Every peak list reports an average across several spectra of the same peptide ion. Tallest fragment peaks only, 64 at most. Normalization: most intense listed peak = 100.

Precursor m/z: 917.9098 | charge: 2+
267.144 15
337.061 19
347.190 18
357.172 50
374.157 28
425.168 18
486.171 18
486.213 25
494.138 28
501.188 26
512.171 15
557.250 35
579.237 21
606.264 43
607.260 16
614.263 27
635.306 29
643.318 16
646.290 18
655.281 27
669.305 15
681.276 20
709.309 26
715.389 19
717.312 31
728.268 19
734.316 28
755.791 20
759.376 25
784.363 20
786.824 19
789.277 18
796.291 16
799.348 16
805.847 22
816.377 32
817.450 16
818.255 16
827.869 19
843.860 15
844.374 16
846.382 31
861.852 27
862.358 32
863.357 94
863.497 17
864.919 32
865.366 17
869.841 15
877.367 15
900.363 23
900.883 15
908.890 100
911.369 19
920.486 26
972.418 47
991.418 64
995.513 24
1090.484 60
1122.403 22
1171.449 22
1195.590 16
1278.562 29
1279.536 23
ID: LNEEAGMVQEQGSDEAK
ID confidence: near certain, 99%
Modified residues: none | Calculated monoisotopic mass: 1833.8051 Da | Cleavages seen: 10 of 16
Fragment ions: 908.890 [precursor-H2O^2], 863.357 [y8], 991.418 [y9], 1090.484 [y10], 357.172 [b3], 972.418 [b9], 606.264 [y6], 557.250 [b5], 816.377 [a8], 717.312 [y7-NH3], 1278.562 [y12], 734.316 [y7], 614.263 [b6], 486.213 [b4], 728.268 [b7-NH3], 347.190 [y3], 607.260 [y6+i], 844.374 [b8]

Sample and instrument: The sample originates from Zea mays. Fragmentation was carried out by CID.